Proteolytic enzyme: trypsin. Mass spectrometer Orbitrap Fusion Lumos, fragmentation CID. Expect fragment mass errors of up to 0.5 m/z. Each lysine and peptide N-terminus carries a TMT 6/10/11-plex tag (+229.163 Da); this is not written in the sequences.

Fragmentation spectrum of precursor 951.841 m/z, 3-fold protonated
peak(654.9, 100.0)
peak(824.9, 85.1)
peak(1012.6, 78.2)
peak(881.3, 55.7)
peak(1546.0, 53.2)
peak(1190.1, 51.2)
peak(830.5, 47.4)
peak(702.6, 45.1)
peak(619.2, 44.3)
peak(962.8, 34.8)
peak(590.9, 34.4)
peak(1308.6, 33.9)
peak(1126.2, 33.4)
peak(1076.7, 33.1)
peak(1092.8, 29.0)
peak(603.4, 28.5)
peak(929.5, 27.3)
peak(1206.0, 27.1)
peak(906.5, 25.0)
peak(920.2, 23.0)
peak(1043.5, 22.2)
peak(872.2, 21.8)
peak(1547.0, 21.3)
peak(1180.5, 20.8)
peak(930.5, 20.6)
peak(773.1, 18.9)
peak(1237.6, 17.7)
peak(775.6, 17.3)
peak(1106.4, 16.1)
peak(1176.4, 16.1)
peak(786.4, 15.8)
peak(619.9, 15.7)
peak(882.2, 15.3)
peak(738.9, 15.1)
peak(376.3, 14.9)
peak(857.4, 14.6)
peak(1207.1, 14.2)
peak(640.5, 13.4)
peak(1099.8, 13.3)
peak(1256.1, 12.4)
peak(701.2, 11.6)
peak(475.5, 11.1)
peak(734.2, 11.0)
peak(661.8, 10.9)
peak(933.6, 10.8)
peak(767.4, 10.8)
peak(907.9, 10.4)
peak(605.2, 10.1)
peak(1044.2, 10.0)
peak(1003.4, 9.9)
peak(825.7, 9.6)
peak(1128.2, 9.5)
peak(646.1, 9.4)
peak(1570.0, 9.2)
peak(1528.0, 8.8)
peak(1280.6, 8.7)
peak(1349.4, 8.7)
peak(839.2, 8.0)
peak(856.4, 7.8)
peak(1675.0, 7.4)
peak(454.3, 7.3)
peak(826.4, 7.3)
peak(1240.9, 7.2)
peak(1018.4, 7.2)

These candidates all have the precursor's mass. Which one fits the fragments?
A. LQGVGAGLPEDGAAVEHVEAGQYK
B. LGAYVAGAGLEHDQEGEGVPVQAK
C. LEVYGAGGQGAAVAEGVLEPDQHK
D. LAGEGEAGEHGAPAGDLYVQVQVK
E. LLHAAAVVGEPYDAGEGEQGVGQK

The peptide is LAGEGEAGEHGAPAGDLYVQVQVK (D). In terms of matched b and y ions, the counts are 2 for A, 2 for B, 4 for C, 30 for D and 3 for E.

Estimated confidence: 0.99
Annotation: 376.3 is y1 | 475.5 is y2 | 603.4 is y3 | 702.6 is y4 | 830.5 is y5 | 929.5 is y6 | 1092.8 is y7 | 1206.0 is y8 | 1546.0 is y12 | 906.5 is y15(2+) | 1256.1 is y23(2+) | 786.4 is b6 | 857.4 is b7 | 1043.5 is b9 | 1180.5 is b10 | 590.9 is b10(2+) | 1237.6 is b11 | 619.2 is b11(2+) | 1308.6 is b12 | 654.9 is b12(2+) | 738.9 is b14(2+) | 767.4 is b15(2+) | 824.9 is b16(2+) | 881.3 is b17(2+) | 962.8 is b18(2+) | 1012.6 is b19(2+) | 1076.7 is b20(2+) | 1126.2 is b21(2+) | 1190.1 is b22(2+) | 454.3 is b3-NH3 | 646.1 is b12-H2O(2+) | 1003.4 is b19-H2O(2+) | 930.5 is y6+i | 1207.1 is y8+i | 1547.0 is y12+i